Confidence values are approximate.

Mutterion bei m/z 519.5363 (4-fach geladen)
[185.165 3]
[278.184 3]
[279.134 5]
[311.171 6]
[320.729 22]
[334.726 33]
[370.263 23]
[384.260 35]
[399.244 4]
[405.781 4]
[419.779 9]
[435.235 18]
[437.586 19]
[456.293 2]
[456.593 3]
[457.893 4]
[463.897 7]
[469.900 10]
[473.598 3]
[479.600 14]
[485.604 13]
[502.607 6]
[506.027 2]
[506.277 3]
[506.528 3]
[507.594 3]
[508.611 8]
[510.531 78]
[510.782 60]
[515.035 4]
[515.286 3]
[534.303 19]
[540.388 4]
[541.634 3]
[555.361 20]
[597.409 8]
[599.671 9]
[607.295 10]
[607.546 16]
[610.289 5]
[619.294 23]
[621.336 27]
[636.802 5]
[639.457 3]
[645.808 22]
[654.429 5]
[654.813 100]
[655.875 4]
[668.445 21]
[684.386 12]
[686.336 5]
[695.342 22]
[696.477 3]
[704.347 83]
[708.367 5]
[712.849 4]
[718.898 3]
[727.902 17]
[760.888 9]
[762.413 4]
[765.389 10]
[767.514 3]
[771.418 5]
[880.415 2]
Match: AGKKAVIVANKDDGSSVRPY (0.99)
Mods: none
Molecular formula: C90H151N27O29
Precursor mass error: -0.5 ppm
Bond coverage: 12 of 19
Protein: 60S ribosomal protein L27 (CHLRE_17g701650v5, A8IQC1)
Protein's organism: Chlamydomonas reinhardtii
Residues the ladder does not order: A1-A5, N10-D12, P19-Y20
Identified fragments: y2 279.13 | y3 435.24 | y4 534.30 | y5 621.34 | y5 2+ 311.17 | y6 708.37 | y7 765.39 | y8 880.42 | y11 2+ 619.29 | y12 2+ 654.81 | y13 2+ 704.35 | y13 3+ 469.90 | y14 2+ 760.89 | y14 3+ 507.59 | b5 456.29 | b6 555.36 | b6 2+ 278.18 | b7 668.45 | b7 2+ 334.73 | b8 767.51 | b8 2+ 384.26 | b9 2+ 419.78 | b12 3+ 399.24 | b13 2+ 655.88 | b13 3+ 437.59 | b14 2+ 684.39 | b14 3+ 456.59 | b15 2+ 727.90 | b15 3+ 485.60 | b16 2+ 771.42 | b18 3+ 599.67 | y11-H2O 2+ 610.29 | y12-H2O 2+ 645.81 | y13-H2O 2+ 695.34 | b15-H2O 2+ 718.90 | b16-H2O 2+ 762.41 | precursor-H2O 4+ 515.04 | precursor-H2O 4+ 13C 515.29

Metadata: Derived from Chlamydomonas reinhardtii. Native lysate fractionated on BioSep SEC-s-4000; fractions crosslinked with 0.5 mM DSSO for 1 h, ultrafiltered, reduced/alkylated, digested with trypsin or chymotrypsin, C18 desalted; Orbitrap Fusion Lumos, 135 min data-dependent MS2 (CID) and MS3 (HCD) crosslink method. Sample details: run type: fraction series; strain: UTEX 90; material: whole-cell native extract; treatment: DSSO crosslinking (0.5 mM, 1 hour); extract: size exclusion chromatography fraction of native extract; fraction: SEC fraction 14. The proteins were cleaved with chymotrypsin. Fragmentation: CID; instrument: Orbitrap Fusion Lumos.